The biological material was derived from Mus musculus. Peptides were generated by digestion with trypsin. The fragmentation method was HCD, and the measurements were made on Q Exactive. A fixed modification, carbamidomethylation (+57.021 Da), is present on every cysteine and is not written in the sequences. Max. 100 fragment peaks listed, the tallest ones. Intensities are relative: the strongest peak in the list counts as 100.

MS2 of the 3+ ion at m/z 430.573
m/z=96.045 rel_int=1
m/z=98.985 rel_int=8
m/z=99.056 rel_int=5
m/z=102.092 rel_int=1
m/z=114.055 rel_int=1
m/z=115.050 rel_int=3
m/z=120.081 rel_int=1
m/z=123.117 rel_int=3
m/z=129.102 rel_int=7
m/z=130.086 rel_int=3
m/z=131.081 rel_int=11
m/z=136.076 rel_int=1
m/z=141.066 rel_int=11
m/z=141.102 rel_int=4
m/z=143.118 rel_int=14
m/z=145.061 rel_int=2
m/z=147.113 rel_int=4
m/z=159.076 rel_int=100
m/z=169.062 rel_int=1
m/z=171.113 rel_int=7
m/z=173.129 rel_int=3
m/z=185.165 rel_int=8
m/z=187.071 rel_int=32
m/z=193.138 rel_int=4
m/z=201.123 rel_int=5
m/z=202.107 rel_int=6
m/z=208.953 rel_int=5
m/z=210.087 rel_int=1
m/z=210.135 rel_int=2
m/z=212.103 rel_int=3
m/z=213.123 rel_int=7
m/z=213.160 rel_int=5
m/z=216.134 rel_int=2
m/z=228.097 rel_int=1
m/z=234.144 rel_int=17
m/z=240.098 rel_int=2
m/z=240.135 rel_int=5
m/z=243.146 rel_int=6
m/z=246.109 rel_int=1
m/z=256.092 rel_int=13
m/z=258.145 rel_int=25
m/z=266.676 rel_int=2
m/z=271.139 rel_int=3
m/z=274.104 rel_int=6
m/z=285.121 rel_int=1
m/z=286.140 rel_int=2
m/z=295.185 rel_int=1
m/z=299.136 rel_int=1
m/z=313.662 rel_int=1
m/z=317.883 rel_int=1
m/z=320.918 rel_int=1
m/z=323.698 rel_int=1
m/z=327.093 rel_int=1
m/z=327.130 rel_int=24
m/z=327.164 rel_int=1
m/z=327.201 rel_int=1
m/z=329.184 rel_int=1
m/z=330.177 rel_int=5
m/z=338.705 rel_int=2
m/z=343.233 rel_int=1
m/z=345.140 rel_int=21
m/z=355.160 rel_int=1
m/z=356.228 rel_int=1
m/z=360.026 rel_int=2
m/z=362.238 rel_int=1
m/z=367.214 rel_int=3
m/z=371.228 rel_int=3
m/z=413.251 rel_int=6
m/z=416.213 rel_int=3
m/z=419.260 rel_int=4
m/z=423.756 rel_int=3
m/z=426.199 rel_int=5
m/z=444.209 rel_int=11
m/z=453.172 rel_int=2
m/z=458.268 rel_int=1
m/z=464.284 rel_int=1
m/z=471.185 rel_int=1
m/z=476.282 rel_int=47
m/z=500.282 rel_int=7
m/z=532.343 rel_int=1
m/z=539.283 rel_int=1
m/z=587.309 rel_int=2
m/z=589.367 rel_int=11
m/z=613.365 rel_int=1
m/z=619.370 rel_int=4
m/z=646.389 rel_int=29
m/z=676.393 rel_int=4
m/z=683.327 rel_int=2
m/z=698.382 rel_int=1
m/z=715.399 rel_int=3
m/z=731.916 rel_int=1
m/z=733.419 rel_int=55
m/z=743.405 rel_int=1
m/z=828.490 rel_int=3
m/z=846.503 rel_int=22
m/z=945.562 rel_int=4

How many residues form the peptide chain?
Its length is 12 residues.

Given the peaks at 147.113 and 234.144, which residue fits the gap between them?
The distance between the peaks is 87.031, which fits the residue mass of serine (S), 87.032.

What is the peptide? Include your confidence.
* DASAVLSGIK[GG]SK, 0.99

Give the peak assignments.
y1 at 147.113 | y2 at 234.144 | y3 at 476.282 | y4 at 589.367 | y4²⁺ at 295.185 | y5 at 646.389 | y5²⁺ at 323.698 | y6 at 733.419 | y6²⁺ at 367.214 | y7 at 846.503 | y7²⁺ at 423.756 | b2 at 187.071 | b3 at 274.104 | b4 at 345.140 | b5 at 444.209 | y1-H2O at 129.102 | y1-NH3 at 130.086 | y2-H2O at 216.134 | y3-H2O at 458.268 | y7-H2O at 828.490 | y8-H2O²⁺ at 464.284 | b2-H2O at 169.062 | b3-H2O at 256.092 | b4-H2O at 327.130 | b5-H2O at 426.199 | b6-H2O at 539.283 | a2 at 159.076 | a3 at 246.109 | a5 at 416.213 | internal-AV-CO at 143.118 | internal-SG at 145.061 | internal-AV at 171.113 | internal-LS-CO at 173.129 | internal-VL-CO at 185.165 | internal-LS at 201.123 | internal-VL at 213.160 | internal-SAV-H2O at 240.135 | internal-SAV at 258.145 | internal-ASAV at 329.184 | internal-K[GG]S at 330.177 | internal-IK[GG] at 356.228 | internal-SAVL at 371.228 | internal-GIK[GG] at 413.251 | internal-SGIK[GG] at 500.282